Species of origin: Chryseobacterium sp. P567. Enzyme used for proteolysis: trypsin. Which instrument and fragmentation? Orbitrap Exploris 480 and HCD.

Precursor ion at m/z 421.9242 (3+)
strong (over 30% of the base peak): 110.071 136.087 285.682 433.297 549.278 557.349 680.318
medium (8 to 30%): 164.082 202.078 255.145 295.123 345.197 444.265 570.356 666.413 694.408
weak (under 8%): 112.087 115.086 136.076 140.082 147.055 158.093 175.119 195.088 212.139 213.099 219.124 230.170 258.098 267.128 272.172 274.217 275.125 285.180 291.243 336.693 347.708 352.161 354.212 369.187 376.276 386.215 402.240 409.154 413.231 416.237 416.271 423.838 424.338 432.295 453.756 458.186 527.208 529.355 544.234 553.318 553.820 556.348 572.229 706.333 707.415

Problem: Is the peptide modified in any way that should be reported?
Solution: The answer is yes: a TMT 6/10/11-plex tag on the N-terminus and a TMT 6/10/11-plex tag on K7.

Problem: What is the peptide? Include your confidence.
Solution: (tmt)-DVIHHGK(tmt)
Confidence: 99%

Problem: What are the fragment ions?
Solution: 376.276: y_1 +K(tmt), 433.297: y_2 +G, 570.356: y_3 +H, 285.682: y_3²⁺, 707.415: y_4 +H, 354.212: y_4²⁺, 345.197: b_1 +(tmt)-D, 444.265: b_2 +V, 557.349: b_3 +I, 694.408: b_4 +H, 347.708: b_4²⁺, 416.237: b_5²⁺ +H, 402.240: y_5-NH3²⁺, 416.271: a_2, 529.355: a_3, 666.413: a_4, 195.088: int. HG, 275.125: int. HH, 110.071: Imm-H, 230.170: intact tag

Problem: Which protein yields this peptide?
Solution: Alpha-amlyase (EU348_09385, A0A411DLZ1, Chryseobacterium indologenes), residues 534 to 540.

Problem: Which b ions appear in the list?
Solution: b1, b2, b3, b4 and b5.

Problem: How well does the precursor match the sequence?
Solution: The theoretical value, m/z 421.9240, yields a relative error of +0.5 ppm.